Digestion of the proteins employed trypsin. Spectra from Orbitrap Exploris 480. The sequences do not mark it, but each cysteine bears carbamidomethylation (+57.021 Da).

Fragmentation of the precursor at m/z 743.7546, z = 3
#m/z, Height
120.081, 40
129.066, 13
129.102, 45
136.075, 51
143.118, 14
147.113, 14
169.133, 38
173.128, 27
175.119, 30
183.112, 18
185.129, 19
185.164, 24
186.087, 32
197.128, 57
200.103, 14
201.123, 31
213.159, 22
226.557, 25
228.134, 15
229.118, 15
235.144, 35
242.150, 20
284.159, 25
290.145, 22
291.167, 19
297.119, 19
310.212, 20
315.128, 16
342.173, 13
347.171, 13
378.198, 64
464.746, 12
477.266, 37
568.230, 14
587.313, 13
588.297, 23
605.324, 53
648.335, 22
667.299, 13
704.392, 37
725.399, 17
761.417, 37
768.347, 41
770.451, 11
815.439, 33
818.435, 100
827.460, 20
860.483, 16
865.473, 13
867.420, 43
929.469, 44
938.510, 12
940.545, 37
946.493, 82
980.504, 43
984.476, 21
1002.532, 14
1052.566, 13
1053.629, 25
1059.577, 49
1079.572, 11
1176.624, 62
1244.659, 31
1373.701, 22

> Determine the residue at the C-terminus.
It is arginine (R).

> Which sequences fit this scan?
AVTADKAGLLIPVIVTVYDDR
How sure: 0.98

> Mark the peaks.
y1 at 175.119; y2 at 290.145; y4 at 568.230; y5 at 667.299; y6 at 768.347; y7 at 867.420; y8 at 980.504; y9 at 1079.572; y10 at 1176.624; b9 at 827.460; b10 at 940.545; b11 at 1053.629; a2 at 143.118; internal AGL at 242.150; internal IPV at 310.212; immonium Y at 136.075